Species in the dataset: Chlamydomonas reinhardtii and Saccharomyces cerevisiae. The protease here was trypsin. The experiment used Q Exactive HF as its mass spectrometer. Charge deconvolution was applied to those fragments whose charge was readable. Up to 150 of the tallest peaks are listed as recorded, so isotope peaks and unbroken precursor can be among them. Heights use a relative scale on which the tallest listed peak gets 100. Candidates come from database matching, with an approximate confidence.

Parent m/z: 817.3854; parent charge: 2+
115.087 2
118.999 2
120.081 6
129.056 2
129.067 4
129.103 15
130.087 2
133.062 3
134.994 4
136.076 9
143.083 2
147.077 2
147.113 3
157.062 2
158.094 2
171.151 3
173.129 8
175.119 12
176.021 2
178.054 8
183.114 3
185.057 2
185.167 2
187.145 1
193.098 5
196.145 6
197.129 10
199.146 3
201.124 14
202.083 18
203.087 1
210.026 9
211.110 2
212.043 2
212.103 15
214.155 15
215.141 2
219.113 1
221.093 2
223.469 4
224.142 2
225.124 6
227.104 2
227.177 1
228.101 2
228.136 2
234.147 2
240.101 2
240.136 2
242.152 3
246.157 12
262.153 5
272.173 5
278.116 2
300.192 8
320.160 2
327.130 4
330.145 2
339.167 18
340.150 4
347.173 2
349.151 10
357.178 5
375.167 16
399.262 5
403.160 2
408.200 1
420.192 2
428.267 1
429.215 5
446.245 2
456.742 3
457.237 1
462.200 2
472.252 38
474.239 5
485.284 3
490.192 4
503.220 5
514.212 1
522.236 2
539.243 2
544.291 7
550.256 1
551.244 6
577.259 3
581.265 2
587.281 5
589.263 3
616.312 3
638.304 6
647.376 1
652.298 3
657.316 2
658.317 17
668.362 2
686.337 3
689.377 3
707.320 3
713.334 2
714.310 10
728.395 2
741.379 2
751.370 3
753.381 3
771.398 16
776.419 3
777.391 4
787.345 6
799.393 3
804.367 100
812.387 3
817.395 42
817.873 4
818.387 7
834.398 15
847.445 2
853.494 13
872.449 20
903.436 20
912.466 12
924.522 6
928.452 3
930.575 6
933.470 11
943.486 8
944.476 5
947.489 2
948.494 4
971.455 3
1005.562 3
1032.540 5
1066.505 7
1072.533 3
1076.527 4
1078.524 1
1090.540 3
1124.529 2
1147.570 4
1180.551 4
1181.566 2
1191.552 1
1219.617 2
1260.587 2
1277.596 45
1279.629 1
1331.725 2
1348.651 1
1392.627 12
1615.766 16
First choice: QIDPNYVPGQMESR
Confidence: firm, 99%
Modifications: none | Molecular formula: C69H108N20O24S | Mass error: -0.2 ppm | Explained intensity: 35% | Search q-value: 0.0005 | Protein match: Bifunctional purine biosynthesis protein ADE16 (ADE16, P54113) | Organism: Saccharomyces cerevisiae
Assigned peaks: {"175.119": "y1 +R", "262.153": "y2 +S", "522.236": "y4 +ME", "707.320": "y6 +GQ", "804.367": "y7 +P", "903.436": "y8 +V", "1066.505": "y9 +Y", "1180.551": "y10 +N", "1277.596": "y11 +P", "1392.627": "y12 +D", "242.152": "b2 +QI", "357.178": "b3 +D", "158.094": "y1-NH3", "787.345": "y7-NH3", "1260.587": "y11-NH3", "224.142": "b2-H2O", "225.124": "b2-NH3", "339.167": "b3-H2O", "340.150": "b3-NH3", "550.256": "b5-H2O", "551.244": "b5-NH3", "713.334": "b6-H2O", "714.310": "b6-NH3", "812.387": "b7-H2O", "214.155": "a2", "327.130": "int(DPN)", "375.167": "int(PNY)", "474.239": "int(PNYV)", "490.192": "int(DPNY)", "136.076": "Imm-Y"}